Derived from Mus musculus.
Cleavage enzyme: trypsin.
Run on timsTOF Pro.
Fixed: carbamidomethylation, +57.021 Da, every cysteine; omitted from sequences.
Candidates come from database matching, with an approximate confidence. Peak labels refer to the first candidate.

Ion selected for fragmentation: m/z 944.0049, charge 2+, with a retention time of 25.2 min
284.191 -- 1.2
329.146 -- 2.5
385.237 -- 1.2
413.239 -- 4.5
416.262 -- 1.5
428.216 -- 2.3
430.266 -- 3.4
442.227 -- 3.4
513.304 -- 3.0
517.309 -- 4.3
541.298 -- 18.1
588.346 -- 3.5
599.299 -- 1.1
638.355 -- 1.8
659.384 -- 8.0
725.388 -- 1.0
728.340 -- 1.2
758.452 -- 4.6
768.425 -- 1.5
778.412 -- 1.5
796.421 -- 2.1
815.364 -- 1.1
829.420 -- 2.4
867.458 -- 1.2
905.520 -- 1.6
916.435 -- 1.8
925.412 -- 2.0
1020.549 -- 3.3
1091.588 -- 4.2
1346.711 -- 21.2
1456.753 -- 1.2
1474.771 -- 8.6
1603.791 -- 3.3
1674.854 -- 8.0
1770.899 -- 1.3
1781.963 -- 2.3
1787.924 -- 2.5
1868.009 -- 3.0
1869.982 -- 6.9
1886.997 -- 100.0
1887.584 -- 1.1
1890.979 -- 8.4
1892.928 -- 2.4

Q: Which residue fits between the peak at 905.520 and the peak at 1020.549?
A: The residue matching the gap of 115.029 is aspartate (D), residue mass 115.027.

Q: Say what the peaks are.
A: 416.262 y3 +LQR; 517.309 y4 +T; 588.346 y5 +A; 659.384 y6 +A; 758.452 y7 +V; 905.520 y8 +F; 1020.549 y9 +D; 1091.588 y10 +A; 1346.711 y13 +PSA; 1474.771 y14 +Q; 1674.854 y16 +AE; 1787.924 y17 +L; 413.239 b4; 541.298 b5 +Q; 638.355 b6 +P; 725.388 b7 +S; 796.421 b8 +A; 867.458 b9 +A; 1456.753 y14-H2O; 829.420 y16-NH3²⁺; 1770.899 y17-NH3; 778.412 b8-H2O; 513.304 a5; 768.425 a8; 1886.997 precursor; 329.146 AEQ internal; 442.227 LAEQ internal

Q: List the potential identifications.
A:
- VLAEQPSAADFVAATLQR - secure

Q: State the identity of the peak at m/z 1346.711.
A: At m/z 1346.711 the ion is y13, which denotes the last 13 residues (PSAADFVAATLQR), charge 1+.